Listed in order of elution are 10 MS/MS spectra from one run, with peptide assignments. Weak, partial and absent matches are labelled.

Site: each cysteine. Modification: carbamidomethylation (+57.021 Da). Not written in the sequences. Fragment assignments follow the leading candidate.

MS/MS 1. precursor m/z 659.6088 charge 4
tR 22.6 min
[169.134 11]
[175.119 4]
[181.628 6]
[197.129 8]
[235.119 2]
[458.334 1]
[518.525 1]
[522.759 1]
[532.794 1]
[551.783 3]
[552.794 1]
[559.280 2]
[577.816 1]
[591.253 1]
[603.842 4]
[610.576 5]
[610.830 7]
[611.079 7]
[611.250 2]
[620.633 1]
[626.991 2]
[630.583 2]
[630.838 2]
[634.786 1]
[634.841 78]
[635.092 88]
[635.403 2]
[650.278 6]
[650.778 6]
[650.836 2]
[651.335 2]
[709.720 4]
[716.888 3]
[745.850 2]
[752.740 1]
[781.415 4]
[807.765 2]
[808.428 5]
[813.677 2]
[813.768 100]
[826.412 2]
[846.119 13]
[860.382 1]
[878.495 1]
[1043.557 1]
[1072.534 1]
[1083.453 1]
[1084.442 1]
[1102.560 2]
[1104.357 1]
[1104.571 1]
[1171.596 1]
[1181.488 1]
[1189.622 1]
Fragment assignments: [(175.119, "y_1"), (878.495, "y_7"), (603.842, "y_10++"), (716.888, "y_12++"), (709.720, "y_18+++"), (781.415, "y_20+++"), (813.768, "y_21+++"), (610.576, "y_21++++"), (846.119, "y_22+++"), (634.841, "y_22++++"), (197.129, "b_2"), (169.134, "a_2"), (610.830, "y_21++++ 13C"), (611.079, "y_21++++ 13C2"), (635.092, "y_22++++ 13C")]
Proposed sequence: VPPSQPRPESKPESQIPPQRPQR, 0.90

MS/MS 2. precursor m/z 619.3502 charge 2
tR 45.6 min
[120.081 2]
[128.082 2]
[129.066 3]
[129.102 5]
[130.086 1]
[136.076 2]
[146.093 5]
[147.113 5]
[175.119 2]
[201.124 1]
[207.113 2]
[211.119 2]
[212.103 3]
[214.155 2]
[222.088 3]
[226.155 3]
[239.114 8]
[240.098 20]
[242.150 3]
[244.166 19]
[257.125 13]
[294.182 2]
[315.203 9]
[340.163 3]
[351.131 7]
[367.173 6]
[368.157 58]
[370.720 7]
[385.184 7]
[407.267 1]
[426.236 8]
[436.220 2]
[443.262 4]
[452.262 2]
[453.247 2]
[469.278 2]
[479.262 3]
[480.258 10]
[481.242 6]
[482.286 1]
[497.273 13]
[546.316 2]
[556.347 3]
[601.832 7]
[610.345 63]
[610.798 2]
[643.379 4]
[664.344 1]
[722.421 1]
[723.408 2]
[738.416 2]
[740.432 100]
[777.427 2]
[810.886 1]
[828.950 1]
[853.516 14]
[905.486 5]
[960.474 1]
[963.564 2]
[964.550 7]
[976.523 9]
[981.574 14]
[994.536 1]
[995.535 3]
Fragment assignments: [(147.113, "y_1"), (244.166, "y_2"), (315.203, "y_3"), (443.262, "y_4"), (556.347, "y_5"), (643.379, "y_6"), (740.432, "y_7"), (370.720, "y_7++"), (853.516, "y_8"), (981.574, "y_9"), (257.125, "b_2"), (385.184, "b_3"), (994.536, "b_9"), (129.102, "y_1-H2O"), (130.086, "y_1-NH3"), (226.155, "y_2-H2O"), (426.236, "y_4-NH3"), (722.421, "y_7-H2O"), (723.408, "y_7-NH3"), (963.564, "y_9-H2O"), (964.550, "y_9-NH3"), (482.286, "y_9-H2O++"), (546.316, "y_10-H2O++"), (239.114, "b_2-H2O"), (240.098, "b_2-NH3"), (367.173, "b_3-H2O"), (368.157, "b_3-NH3"), (480.258, "b_4-H2O"), (481.242, "b_4-NH3"), (664.344, "b_6-H2O"), (777.427, "b_7-H2O"), (905.486, "b_8-H2O"), (976.523, "b_9-H2O"), (610.345, "prec-H2O++"), (201.124, "internal SL"), (214.155, "internal QL-CO"), (242.150, "internal QL"), (497.273, "internal PSLQA")]
Proposed sequence: QQQLPSLQAPK, 0.99

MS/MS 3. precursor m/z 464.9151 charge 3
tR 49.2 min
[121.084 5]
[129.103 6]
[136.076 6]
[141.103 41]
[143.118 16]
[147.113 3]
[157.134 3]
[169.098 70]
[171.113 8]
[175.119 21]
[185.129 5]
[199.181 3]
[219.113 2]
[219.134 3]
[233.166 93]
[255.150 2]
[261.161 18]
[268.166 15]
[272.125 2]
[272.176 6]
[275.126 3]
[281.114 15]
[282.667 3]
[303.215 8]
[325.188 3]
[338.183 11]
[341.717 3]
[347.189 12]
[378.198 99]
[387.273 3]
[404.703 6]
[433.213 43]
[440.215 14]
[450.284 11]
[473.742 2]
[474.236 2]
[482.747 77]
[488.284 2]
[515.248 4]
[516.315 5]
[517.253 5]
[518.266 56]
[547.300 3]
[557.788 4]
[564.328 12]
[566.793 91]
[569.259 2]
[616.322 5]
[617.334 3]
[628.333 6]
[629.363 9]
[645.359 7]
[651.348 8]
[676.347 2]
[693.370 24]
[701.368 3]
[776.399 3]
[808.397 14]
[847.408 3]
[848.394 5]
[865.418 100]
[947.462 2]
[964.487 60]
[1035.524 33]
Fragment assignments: [(175.119, "y_1"), (303.215, "y_2"), (450.284, "y_3"), (564.328, "y_4"), (282.667, "y_4++"), (693.370, "y_5"), (347.189, "y_5++"), (808.397, "y_6"), (404.703, "y_6++"), (865.418, "y_7"), (433.213, "y_7++"), (964.487, "y_8"), (482.747, "y_8++"), (1035.524, "y_9"), (518.266, "y_9++"), (566.793, "y_10++"), (378.198, "y_10+++"), (261.161, "b_2"), (547.300, "y_4-NH3"), (676.347, "y_5-NH3"), (338.183, "y_5-H2O++"), (847.408, "y_7-H2O"), (848.394, "y_7-NH3"), (947.462, "y_8-NH3"), (473.742, "y_8-H2O++"), (474.236, "y_8-NH3++"), (557.788, "y_10-H2O++"), (233.166, "a_2"), (141.103, "internal PA-CO"), (143.118, "internal AV-CO"), (169.098, "internal PA"), (171.113, "internal AV"), (268.166, "internal PAV"), (272.125, "internal VGD"), (325.188, "internal PAVG"), (440.215, "internal PAVGD"), (569.259, "internal PAVGDE")]
Proposed sequence: FLPAVGDENFKR, 0.99
Further peaks fit a co-eluting peptide: GDKVDILYNNIK/3 at m/z 464.59, with y_1 147.113, y_4 488.284, b_5 515.248, b_6 628.333, y_5 651.348

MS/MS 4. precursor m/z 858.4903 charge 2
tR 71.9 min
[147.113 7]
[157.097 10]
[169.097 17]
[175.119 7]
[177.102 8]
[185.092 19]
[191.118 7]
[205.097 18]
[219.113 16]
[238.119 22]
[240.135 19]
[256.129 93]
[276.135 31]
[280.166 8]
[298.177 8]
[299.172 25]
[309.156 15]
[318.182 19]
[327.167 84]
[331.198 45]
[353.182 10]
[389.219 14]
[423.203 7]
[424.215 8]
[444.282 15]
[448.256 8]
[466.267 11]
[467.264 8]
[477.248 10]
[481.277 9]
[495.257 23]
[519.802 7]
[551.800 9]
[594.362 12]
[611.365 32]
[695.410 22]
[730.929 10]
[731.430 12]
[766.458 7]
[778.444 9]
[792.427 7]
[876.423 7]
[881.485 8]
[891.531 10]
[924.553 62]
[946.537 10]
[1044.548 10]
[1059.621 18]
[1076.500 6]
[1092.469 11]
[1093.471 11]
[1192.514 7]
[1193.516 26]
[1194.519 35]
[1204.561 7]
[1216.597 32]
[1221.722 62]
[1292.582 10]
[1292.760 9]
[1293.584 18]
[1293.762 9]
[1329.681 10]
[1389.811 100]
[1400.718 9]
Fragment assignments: [(147.113, "y_1"), (331.198, "y_3"), (444.282, "y_4"), (924.553, "y_10"), (1221.722, "y_13"), (611.365, "y_13++"), (1292.760, "y_14"), (1389.811, "y_15"), (695.410, "y_15++"), (730.929, "y_16++"), (185.092, "b_2"), (256.129, "b_3"), (327.167, "b_4"), (424.215, "b_5"), (495.257, "b_6"), (792.427, "b_9"), (238.119, "b_3-H2O"), (309.156, "b_4-H2O"), (477.248, "b_6-H2O"), (157.097, "a_2"), (299.172, "a_4"), (467.264, "a_6"), (169.097, "internal PA"), (240.135, "internal PAA"), (280.166, "internal PSL-H2O"), (298.177, "internal PSL"), (353.182, "internal PAPS"), (466.267, "internal PAPSL"), (481.277, "internal PAAAAV"), (731.430, "y_16++ 13C"), (1293.762, "y_14 13C")]
Proposed sequence: SPAAPAPSLPAAAAVLPSK, 0.99

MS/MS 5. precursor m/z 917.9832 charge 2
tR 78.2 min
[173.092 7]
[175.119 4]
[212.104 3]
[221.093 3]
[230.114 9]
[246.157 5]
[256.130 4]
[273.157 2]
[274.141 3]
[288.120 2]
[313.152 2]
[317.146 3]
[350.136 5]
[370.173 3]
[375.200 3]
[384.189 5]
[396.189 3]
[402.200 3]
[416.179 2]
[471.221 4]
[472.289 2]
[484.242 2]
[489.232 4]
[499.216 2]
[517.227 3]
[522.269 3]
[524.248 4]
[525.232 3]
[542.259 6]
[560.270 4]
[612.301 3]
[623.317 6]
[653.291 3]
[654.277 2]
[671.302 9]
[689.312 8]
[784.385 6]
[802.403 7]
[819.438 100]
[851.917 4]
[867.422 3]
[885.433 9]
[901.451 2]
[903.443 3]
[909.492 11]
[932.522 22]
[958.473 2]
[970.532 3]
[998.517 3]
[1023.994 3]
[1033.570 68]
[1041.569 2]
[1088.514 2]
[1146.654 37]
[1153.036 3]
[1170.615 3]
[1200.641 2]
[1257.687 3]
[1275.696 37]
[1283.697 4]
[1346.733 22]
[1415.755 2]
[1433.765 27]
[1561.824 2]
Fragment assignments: [(175.119, "y_1"), (246.157, "y_2"), (375.200, "y_3"), (522.269, "y_4"), (623.317, "y_5"), (819.438, "y_7"), (932.522, "y_8"), (1033.570, "y_9"), (1146.654, "y_10"), (1275.696, "y_11"), (1346.733, "y_12"), (1433.765, "y_13"), (1561.824, "y_14"), (173.092, "b_2"), (274.141, "b_3"), (402.200, "b_4"), (489.232, "b_5"), (560.270, "b_6"), (689.312, "b_7"), (802.403, "b_8"), (903.443, "b_9"), (1257.687, "y_11-H2O"), (1415.755, "y_13-H2O"), (256.130, "b_3-H2O"), (384.189, "b_4-H2O"), (471.221, "b_5-H2O"), (542.259, "b_6-H2O"), (671.302, "b_7-H2O"), (784.385, "b_8-H2O"), (885.433, "b_9-H2O"), (998.517, "b_10-H2O"), (212.104, "internal TQ-H2O"), (230.114, "internal TQ"), (288.120, "internal SAE"), (317.146, "internal TQS"), (416.179, "internal QSAE")]
Proposed sequence: TATQSAEITIPVTFEAR, 0.99

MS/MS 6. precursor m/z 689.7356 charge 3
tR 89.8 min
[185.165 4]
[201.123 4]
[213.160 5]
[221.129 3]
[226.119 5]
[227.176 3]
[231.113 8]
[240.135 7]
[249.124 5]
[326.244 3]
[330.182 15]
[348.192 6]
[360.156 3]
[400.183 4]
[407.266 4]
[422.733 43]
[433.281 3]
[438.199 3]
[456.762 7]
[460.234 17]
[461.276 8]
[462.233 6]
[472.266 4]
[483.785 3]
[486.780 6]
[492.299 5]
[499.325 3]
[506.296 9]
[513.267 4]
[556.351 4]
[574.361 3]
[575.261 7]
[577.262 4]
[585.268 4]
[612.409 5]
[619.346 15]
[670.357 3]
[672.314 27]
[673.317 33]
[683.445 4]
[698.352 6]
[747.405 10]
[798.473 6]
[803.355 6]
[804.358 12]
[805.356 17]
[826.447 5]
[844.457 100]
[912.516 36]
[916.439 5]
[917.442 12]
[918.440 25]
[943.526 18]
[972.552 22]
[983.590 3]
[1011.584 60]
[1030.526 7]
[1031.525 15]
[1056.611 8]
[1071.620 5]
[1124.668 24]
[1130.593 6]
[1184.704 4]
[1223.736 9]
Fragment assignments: [(407.266, "y_3"), (619.346, "y_5"), (747.405, "y_7"), (844.457, "y_8"), (422.733, "y_8++"), (943.526, "y_9"), (472.266, "y_9++"), (1056.611, "y_10"), (499.325, "b_5"), (612.409, "b_6"), (683.445, "b_7"), (798.473, "b_8"), (912.516, "b_9"), (456.762, "b_9++"), (1011.584, "b_10"), (506.296, "b_10++"), (1124.668, "b_11"), (1223.736, "b_12"), (826.447, "y_8-H2O"), (983.590, "a_10"), (185.165, "internal VL-CO"), (201.123, "internal TV"), (213.160, "internal VL"), (226.119, "internal PGA"), (227.176, "internal LL"), (326.244, "internal VLL"), (360.156, "internal PDF"), (400.183, "internal ADNV"), (438.199, "internal PGAPD"), (585.268, "internal PGAPDF")]
Proposed sequence: KGTVLLADNVIVPGAPDFLK, 0.99

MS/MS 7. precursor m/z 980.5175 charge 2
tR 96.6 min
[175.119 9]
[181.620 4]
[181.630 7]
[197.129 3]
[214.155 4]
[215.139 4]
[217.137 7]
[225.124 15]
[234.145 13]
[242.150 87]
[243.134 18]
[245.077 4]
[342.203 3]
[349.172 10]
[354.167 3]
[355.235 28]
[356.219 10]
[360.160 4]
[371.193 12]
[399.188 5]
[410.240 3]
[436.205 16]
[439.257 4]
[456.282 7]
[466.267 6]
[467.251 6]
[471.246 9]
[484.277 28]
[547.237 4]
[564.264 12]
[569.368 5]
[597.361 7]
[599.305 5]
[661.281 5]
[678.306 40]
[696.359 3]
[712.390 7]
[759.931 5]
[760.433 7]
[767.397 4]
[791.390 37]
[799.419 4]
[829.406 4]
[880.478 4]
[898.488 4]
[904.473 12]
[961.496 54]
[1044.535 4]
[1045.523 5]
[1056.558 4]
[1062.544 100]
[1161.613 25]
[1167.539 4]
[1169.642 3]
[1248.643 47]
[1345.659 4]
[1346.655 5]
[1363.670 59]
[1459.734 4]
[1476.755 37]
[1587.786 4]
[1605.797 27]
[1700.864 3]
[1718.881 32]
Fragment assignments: [(234.145, "y_2"), (349.172, "y_3"), (436.205, "y_4"), (564.264, "y_5"), (678.306, "y_6"), (791.390, "y_7"), (904.473, "y_8"), (961.496, "y_9"), (1062.544, "y_10"), (1161.613, "y_11"), (1248.643, "y_12"), (1363.670, "y_13"), (1476.755, "y_14"), (1605.797, "y_15"), (1718.881, "y_16"), (242.150, "b_2"), (355.235, "b_3"), (484.277, "b_4"), (597.361, "b_5"), (712.390, "b_6"), (799.419, "b_7"), (898.488, "b_8"), (1056.558, "b_10"), (1169.642, "b_11"), (547.237, "y_5-NH3"), (661.281, "y_6-NH3"), (1044.535, "y_10-H2O"), (1045.523, "y_10-NH3"), (1345.659, "y_13-H2O"), (1346.655, "y_13-NH3"), (1459.734, "y_14-NH3"), (1587.786, "y_15-H2O"), (1700.864, "y_16-H2O"), (225.124, "b_2-NH3"), (466.267, "b_4-H2O"), (467.251, "b_4-NH3"), (880.478, "b_8-H2O"), (214.155, "a_2"), (456.282, "a_4"), (569.368, "a_5"), (215.139, "internal LE-CO"), (243.134, "internal LE"), (356.219, "internal LEL"), (371.193, "internal QLE"), (471.246, "internal LELD")]
Proposed sequence: LQLELDSVTGLLNQSDSK, 0.99

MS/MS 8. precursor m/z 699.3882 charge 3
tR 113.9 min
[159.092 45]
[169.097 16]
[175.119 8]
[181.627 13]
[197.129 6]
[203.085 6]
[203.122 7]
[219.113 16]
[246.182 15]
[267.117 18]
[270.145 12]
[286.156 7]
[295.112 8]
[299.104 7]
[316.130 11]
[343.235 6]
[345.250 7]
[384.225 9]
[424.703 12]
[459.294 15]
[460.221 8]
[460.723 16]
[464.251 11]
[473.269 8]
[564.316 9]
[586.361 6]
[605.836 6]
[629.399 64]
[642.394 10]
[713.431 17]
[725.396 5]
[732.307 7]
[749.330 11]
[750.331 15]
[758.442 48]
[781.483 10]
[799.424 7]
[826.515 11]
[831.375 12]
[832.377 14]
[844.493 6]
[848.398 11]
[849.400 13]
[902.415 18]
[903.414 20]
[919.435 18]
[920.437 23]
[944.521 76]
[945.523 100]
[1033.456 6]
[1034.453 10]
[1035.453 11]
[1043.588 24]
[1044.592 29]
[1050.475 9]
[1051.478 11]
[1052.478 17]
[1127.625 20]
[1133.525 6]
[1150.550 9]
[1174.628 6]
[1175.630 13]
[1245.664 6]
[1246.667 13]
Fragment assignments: [(175.119, "y_1"), (642.394, "y_6"), (713.431, "y_7"), (826.515, "y_8")]
Proposed sequence: LYAPFYSSDILIASPLGLR, 0.60; something else, 0.40
Further peaks fit a co-eluting peptide: YMNSGPVVAMVWEGLNVVK/3 at m/z 698.36, with y_2 246.182, b_2 295.112, y_3 345.250, y_4 459.294, y_6 629.399, b_7 749.330, y_7 758.442, b_8 848.398, b_9 919.435, y_8 944.521, y_9 1043.588, b_10 1050.475, y_10 1174.628, y_11 1245.664

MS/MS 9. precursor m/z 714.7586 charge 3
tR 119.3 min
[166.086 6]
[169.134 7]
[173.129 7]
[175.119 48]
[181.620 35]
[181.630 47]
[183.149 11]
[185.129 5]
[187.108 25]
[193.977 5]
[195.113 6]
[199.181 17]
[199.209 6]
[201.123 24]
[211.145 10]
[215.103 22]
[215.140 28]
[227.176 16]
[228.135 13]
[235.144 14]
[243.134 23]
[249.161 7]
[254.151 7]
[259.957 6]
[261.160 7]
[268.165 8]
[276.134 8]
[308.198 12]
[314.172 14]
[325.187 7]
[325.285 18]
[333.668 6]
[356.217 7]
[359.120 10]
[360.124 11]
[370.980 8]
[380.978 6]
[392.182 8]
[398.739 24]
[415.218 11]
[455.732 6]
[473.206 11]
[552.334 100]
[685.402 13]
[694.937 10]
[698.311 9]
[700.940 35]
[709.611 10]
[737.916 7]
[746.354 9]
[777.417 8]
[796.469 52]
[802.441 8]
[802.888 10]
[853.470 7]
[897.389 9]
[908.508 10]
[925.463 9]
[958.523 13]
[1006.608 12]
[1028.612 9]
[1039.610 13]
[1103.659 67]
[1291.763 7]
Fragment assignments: [(175.119, "y_1"), (796.469, "y_7"), (398.739, "y_7++"), (1006.608, "y_9"), (1103.659, "y_10"), (552.334, "y_10++"), (215.103, "b_2"), (314.172, "b_3"), (415.218, "b_4"), (1039.610, "b_10"), (908.508, "b_9-H2O"), (187.108, "a_2"), (308.198, "internal LPP"), (325.187, "internal IPN")]
Proposed sequence: DVVTPLSTLLPPIPNSIPLR, 0.90

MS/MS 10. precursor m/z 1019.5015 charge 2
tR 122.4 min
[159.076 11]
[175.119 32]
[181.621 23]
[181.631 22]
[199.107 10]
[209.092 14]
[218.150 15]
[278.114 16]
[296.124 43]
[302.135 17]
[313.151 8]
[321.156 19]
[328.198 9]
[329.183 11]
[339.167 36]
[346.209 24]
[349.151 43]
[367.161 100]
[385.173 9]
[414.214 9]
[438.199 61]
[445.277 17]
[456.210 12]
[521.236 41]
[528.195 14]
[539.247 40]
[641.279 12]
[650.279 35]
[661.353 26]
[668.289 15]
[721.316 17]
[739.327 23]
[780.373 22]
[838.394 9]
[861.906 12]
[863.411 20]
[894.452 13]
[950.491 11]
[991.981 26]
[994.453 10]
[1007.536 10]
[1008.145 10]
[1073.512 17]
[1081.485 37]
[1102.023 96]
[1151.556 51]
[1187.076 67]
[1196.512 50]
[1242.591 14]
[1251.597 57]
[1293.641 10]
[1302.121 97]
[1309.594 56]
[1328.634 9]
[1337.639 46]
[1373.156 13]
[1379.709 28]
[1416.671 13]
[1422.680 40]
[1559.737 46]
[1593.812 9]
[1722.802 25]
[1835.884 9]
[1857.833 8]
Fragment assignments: [(950.491, "y_8"), (1379.709, "y_12"), (1593.812, "y_14"), (528.195, "b_5-H2O"), (641.279, "b_6-H2O"), (159.076, "a_2")]
Proposed sequence: DAEETISQTIDTIVDM(ox)IK, 0.60; something else, 0.40

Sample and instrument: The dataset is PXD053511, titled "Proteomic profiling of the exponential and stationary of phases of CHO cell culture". The specimen is from Cricetulus griseus. Sample details: strain: CHO-K1GS (non-antibody producing); material: cell pellet; medium: CD FortiCHO with 4 mM L-glutamine; treatment: cycloheximide before harvest; dose: 100 µg/ml for 5 min; time: 96 h (exponential phase). Cleavage enzyme: trypsin. For these measurements the instrument was Orbitrap Eclipse and fragmentation was done by HCD.